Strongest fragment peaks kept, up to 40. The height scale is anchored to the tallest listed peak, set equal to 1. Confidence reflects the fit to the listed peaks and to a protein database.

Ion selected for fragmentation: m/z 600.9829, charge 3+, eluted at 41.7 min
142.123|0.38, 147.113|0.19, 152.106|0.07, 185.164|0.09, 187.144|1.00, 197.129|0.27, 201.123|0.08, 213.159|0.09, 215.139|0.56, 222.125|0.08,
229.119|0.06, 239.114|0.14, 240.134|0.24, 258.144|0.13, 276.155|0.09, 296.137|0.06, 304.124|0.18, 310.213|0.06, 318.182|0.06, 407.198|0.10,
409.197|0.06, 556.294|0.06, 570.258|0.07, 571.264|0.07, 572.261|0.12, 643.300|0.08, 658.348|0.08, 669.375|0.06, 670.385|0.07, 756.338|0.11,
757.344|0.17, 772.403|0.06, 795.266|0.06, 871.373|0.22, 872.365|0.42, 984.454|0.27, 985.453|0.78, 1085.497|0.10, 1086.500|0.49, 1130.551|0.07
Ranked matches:
* EKLDVLDQERADLEK (highly likely, 90%)
PTMs: none
Chemical formula: C76H129N21O29
Precursor mass error: +0.2 ppm
Matched intensity: 17%
Cleavages seen: 4 of 14
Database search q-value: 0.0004
From protein: Spectrin alpha chain, non-erythrocytic 1 (SPTAN1, A0A3Q1N827)
Taxon: Bos taurus
Neutral mass: 1799.927 Da
Order taken from the database: E1-K2, L3-D4, V5-L13
Fragment annotation:
m/z 147.113: y1
m/z 276.155: y2
m/z 658.348: y11^2
m/z 772.403: y13^2
m/z 258.144: b2
m/z 1086.500: y9-17
m/z 240.134: b2-18

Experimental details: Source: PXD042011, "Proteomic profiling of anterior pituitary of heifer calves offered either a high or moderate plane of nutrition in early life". Organism: Bos taurus. Sample conditions: material: anterior pituitary; treatment: high plane of nutrition; time: 21 weeks of age. The digest was prepared with trypsin. The mass spectrometer used was Q Exactive HF, with HCD as the fragmentation method.